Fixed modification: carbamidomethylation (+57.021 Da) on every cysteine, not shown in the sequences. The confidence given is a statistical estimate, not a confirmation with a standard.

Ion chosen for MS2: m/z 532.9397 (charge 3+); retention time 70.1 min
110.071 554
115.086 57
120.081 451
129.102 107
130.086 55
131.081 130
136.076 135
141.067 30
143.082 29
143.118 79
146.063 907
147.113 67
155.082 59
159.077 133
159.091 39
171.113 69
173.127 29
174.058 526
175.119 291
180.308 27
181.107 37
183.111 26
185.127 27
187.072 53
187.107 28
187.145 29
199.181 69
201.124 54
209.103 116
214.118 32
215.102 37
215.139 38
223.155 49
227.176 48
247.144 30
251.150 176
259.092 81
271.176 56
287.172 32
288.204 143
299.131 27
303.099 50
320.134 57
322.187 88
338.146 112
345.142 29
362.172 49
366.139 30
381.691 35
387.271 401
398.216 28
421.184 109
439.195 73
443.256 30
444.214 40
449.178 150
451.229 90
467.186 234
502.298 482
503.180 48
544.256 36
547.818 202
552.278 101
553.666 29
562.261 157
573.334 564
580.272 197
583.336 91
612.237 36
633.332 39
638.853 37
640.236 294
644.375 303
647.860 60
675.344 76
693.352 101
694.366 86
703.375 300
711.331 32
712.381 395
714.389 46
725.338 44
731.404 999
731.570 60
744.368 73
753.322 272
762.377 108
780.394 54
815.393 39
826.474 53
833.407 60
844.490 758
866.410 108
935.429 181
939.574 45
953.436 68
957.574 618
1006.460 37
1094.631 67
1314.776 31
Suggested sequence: [Acetyl]-MEEAHLLSAADVLR
ID confidence: 0.99
Theoretical neutral mass: 1595.7977 Da
Precursor error: -0.3 ppm
Explained intensity: 77%
Bonds covered: 13 of 13
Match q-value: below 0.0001
Neutral mass: 1595.797 Da
Stretches of unproven order: none
Annotated peaks:
mz,ion
110.071,imm H
115.086,internal-AA-CO
131.081,internal-SA-CO
141.067,internal-SA-H2O
143.082,internal-AA
146.063,a1
159.077,internal-SA
173.127,internal-LS-CO
174.058,b1
175.119,y1
181.107,internal-AH-CO
183.111,internal-LS-H2O
187.072,internal-AD
187.107,internal-DV-CO
199.181,internal-LL-CO
201.124,internal-LS
209.103,internal-AH
215.102,internal-DV
223.155,internal-HL-CO
227.176,internal-LL
251.150,internal-HL
259.092,internal-EE
271.176,y2-NH3
287.172,y5(2+)
288.204,y2
303.099,b2
320.134,internal-EAH-H2O
322.187,internal-AHL
338.146,internal-EAH
345.142,internal-SAAD
387.271,y3
451.229,internal-EAHL
467.186,internal-EEAH
502.298,y4
503.180,b4
547.818,y10(2+)
573.334,y5
583.336,y11(2+)
638.853,y12-H2O(2+)
640.236,b5
644.375,y6
647.860,y12(2+)
703.375,y13-H2O(2+)
712.381,y13(2+)
731.404,y7
753.322,b6
826.474,y8-H2O
844.490,y8
866.410,b7
935.429,b8-H2O
953.436,b8
957.574,y9
1006.460,b9-H2O
1094.631,y10

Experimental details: Species in the dataset: Homo sapiens and Mus musculus. Conditions of this sample: strain: C57BL/6; material: cerebellum; genotype: wild type; extract: whole tissue lysate (8 M urea); method: Orbitrap Exploris 480. The enzyme used for digestion was trypsin. Fragmentation was done with HCD.